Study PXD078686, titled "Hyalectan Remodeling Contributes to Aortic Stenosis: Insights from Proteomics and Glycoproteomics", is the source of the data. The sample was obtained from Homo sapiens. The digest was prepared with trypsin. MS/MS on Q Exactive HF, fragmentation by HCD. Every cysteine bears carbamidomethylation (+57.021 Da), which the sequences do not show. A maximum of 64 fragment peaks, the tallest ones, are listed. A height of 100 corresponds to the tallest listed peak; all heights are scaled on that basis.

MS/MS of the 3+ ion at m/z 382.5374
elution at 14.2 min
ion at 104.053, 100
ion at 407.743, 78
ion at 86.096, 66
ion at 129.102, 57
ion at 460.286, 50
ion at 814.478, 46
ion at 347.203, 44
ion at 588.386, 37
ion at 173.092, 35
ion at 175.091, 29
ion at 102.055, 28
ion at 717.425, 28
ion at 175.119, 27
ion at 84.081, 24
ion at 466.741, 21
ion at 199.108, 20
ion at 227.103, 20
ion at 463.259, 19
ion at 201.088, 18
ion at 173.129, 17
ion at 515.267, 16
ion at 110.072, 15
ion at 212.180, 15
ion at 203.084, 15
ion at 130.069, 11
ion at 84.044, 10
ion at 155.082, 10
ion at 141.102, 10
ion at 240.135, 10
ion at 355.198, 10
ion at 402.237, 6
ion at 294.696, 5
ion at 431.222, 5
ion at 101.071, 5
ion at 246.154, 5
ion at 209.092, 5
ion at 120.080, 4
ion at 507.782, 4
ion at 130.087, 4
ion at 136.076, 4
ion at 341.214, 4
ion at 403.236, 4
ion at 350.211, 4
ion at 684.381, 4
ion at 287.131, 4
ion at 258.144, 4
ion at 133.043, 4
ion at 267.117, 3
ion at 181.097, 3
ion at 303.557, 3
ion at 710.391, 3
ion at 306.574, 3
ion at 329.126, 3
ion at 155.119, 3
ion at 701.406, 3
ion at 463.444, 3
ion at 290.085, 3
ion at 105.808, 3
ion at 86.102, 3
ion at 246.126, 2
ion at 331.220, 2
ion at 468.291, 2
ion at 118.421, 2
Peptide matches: {"MAEPEKLTAR": "99%"}
Mods: none
Elemental formula: C48H84N14O16S
Intensity explained: 75%
Bond coverage: 9 of 9
Organism: Homo sapiens
Observed mass: 1144.590 Da
Annotation:
* 84.04 = imm(E-H2O)
* 84.08 = imm(K-NH3)
* 86.10 = imm(L/I)
* 102.06 = imm(E)
* 104.05 = imm(M)
* 155.08 = TA-H2O internal
* 173.09 = TA internal
* 175.09 = a2+
* 175.12 = y1+
* 199.11 = EP-CO internal
* 201.09 = AE internal
* 203.08 = b2+
* 209.09 = EP-H2O internal
* 227.10 = EP internal
* 240.14 = EK-H2O internal
* 246.15 = y2+
* 258.14 = EK internal
* 294.70 = y5++
* 347.20 = y3+
* 350.21 = y6-H2O++
* 355.20 = PEK internal
* 407.74 = y7++
* 460.29 = y4+
* 463.26 = y8-H2O++
* 507.78 = y9++
* 588.39 = y5+
* 717.43 = y6+
* 814.48 = y7+